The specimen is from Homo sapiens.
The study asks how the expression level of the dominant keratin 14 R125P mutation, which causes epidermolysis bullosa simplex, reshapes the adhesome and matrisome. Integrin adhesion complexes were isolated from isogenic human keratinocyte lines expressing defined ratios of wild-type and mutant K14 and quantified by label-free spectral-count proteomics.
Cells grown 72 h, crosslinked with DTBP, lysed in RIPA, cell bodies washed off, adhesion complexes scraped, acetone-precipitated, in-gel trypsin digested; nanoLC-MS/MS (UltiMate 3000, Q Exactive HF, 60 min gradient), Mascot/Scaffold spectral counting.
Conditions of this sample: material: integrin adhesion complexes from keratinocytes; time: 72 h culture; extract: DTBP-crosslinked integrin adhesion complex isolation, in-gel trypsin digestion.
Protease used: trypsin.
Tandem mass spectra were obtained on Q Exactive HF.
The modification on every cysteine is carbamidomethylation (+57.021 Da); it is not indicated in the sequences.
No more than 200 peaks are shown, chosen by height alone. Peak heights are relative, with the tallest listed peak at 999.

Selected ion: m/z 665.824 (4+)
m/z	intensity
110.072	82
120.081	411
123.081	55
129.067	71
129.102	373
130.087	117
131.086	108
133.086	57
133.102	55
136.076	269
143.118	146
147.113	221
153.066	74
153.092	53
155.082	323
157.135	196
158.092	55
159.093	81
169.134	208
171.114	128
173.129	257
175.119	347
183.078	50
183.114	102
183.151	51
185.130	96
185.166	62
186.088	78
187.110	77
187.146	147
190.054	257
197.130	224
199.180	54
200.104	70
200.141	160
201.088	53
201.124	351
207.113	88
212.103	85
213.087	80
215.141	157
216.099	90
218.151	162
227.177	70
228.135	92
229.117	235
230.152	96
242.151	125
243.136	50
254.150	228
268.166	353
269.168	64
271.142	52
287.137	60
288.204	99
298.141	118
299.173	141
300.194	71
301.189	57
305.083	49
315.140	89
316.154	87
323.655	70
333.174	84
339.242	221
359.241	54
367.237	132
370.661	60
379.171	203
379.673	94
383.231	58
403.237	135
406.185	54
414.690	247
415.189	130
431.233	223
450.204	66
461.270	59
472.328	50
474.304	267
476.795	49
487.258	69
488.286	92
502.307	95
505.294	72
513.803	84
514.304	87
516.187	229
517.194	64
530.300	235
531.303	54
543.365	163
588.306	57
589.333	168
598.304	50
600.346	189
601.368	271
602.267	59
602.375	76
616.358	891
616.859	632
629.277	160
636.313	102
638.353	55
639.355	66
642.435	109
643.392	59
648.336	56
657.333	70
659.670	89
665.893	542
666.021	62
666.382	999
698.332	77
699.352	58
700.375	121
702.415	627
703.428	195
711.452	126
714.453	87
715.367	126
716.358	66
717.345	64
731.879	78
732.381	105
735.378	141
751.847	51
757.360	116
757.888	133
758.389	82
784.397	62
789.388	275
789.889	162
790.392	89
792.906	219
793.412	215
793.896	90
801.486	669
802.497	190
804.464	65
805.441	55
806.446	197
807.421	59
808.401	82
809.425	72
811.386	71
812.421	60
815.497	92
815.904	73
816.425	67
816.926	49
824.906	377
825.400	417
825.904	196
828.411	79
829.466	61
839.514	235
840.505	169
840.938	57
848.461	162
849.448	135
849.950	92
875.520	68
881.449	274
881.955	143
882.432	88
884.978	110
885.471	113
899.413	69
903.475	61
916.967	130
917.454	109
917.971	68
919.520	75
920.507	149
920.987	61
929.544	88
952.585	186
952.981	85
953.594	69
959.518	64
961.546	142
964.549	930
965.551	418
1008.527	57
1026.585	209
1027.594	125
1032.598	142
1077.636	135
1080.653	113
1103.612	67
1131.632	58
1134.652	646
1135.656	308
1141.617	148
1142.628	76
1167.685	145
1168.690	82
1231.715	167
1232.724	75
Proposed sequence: [Acetyl]-QCANLQAAIADAEQRGEM[Oxidation]ALKDAK
Assignment confidence: 40%
Not ruled out: nothing close
Precursor neutral mass: 2659.267 Da
Annotated peaks:
* 825.400 = y_15++ iso1
* 824.906 = y_15++
* 129.102 = y_1-H2O+
* 201.124 = y_2-NH3+
* 789.388 = y_14++
* 881.449 = y_16++
* 516.187 = b_4+
* 147.113 = y_1+
* 792.906 = y_15-CH4SO++
* 793.412 = y_15-CH4SO++ iso1
* 825.904 = y_15++ iso2
* 789.889 = y_14++ iso1
* 218.151 = y_2+
* 200.141 = y_2-H2O+
* 629.277 = b_5+
* 881.955 = y_16++ iso1
* 849.448 = y_16-CH4SO++
* 916.967 = y_17++
* 130.087 = y_1-NH3+
* 732.381 = y_13++ iso1
* 849.950 = y_16-CH4SO++ iso1
* 790.392 = y_14++ iso2
* 316.154 = y_3-NH3+
* 333.174 = y_3+
* 731.879 = y_13++
* 815.904 = y_15-H2O++
* 899.413 = b_8+
* 517.194 = b_4+ iso1
* 903.475 = y_8-H2O+
* 461.270 = y_4+